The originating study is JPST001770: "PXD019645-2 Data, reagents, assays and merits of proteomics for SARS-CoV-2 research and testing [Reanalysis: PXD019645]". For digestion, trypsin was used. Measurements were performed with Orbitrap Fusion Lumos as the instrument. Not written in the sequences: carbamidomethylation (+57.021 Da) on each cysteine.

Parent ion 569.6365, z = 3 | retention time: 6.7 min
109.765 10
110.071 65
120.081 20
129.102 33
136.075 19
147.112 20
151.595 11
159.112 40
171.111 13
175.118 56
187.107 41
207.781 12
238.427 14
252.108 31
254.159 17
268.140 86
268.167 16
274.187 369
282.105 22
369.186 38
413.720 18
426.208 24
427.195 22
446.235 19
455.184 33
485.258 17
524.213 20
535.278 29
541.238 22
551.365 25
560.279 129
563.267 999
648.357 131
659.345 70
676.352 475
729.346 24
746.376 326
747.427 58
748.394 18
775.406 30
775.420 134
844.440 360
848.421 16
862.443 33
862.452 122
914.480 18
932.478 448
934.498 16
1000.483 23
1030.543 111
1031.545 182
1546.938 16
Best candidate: RPDGHIVSVSVNGDVR
Certainty: very high, 99%
Next best: n/a
Formula: C71H119N25O24
Calculated monoisotopic mass: 1705.8860 Da
Precursor mass error: +1.0 ppm
Backbone bonds with an ion: 13 of 15
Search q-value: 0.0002
Peak labels: 110.071 -> imm H, 159.112 -> internal-VS-28, 175.118 -> y1, 187.107 -> internal-VS, 254.159 -> b2, 274.187 -> y2, 369.186 -> b3, 426.208 -> b4, 446.235 -> y4, 560.279 -> y5, 563.267 -> b5, 648.357 -> a6, 659.345 -> y6, 676.352 -> b6, 729.346 -> y7-17, 746.376 -> y7, 747.427 -> a7, 775.420 -> b7, 844.440 -> b8-18, 862.452 -> b8, 932.478 -> y9, 1030.543 -> b10-18, 1031.545 -> y10